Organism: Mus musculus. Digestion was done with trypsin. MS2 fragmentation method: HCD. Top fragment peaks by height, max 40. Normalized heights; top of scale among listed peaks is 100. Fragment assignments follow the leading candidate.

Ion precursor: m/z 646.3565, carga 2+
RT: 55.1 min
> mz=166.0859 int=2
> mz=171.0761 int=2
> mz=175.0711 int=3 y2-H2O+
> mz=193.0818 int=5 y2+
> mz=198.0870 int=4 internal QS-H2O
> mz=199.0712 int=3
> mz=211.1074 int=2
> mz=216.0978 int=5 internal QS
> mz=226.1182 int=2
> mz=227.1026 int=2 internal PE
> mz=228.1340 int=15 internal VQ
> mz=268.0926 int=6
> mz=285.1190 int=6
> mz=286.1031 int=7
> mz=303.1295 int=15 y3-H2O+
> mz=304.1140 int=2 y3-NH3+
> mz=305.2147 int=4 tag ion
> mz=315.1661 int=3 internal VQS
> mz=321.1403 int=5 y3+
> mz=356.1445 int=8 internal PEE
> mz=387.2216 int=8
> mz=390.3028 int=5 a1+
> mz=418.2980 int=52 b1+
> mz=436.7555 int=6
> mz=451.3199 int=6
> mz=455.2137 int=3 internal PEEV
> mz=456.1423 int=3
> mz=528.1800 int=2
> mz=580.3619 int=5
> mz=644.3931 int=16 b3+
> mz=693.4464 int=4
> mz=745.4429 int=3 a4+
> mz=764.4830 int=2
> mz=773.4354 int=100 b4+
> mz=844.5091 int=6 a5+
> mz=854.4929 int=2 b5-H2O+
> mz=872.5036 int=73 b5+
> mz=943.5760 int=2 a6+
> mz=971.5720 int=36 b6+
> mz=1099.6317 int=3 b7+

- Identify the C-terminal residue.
  Serine (S)

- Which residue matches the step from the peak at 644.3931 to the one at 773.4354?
  The observed gap, 129.0423, agrees with the residue mass of glutamate (E), 129.0426.

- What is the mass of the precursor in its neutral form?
  With 1.00728 as the proton mass, (m/z − 1.00728) × 2 = 1290.698 Da.

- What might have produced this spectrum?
  [TMTpro]-LPEEVVQSS [firm]

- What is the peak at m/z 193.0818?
  m/z 193.0818 is assigned as y2+, that is, the last 2 residues (SS), charge 1+.